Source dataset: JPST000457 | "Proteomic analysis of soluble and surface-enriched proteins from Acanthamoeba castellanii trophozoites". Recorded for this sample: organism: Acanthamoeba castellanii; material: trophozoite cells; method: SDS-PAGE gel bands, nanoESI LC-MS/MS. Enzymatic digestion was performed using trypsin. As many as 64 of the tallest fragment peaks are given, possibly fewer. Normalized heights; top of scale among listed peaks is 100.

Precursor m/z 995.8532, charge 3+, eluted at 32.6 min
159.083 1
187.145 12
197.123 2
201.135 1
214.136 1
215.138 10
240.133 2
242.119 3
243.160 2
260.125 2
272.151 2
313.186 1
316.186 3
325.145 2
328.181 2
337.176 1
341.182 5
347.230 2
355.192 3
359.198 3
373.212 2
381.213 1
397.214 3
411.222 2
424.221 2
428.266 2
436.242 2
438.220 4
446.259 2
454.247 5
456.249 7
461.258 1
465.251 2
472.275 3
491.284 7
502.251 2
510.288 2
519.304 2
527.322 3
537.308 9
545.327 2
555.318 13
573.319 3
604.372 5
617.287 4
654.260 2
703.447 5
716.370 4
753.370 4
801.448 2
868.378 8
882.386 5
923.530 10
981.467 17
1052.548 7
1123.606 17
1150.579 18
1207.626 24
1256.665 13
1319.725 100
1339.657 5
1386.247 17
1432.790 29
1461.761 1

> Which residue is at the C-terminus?
Lysine [K].

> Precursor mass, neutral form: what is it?
It comes to 2984.538 Da, via (m/z − 1.00728) × 3.

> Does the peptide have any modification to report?
No, nothing to report.

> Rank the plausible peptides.
TLTGTVIDSGDGVTHVIPVAEGYVIGSSIK
P(correct): 99%

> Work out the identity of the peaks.
187.15 = a2, 197.12 = b2-H2O, 215.14 = b2, 242.12 = internal TGT-H2O, 260.13 = internal TGT, 316.19 = b3, 347.23 = y3, 355.19 = b4-H2O, 359.20 = internal TGTV, 373.21 = b4, 397.21 = internal PVAE, 456.25 = b5-H2O, 491.28 = y5, 545.33 = a6, 555.32 = b6-H2O, 573.32 = b6, 604.37 = y6, 617.29 = internal PVAEGY, 703.45 = y7, 801.45 = b8, 923.53 = y9, 1052.55 = y10, 1123.61 = y11, 1150.58 = y23^2, 1256.67 = y25^2, 1319.73 = y13, 1386.25 = y28^2, 1432.79 = y14

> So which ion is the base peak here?
At m/z 1319.725 the ion is y13, which denotes the last 13 residues (PVAEGYVIGSSIK), charge 1+.

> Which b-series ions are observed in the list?
b2, b3, b4, b6 and b8.

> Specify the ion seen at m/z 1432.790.
Assignment for m/z 1432.790: y14, i.e. the last 14 residues (IPVAEGYVIGSSIK), charge 1+.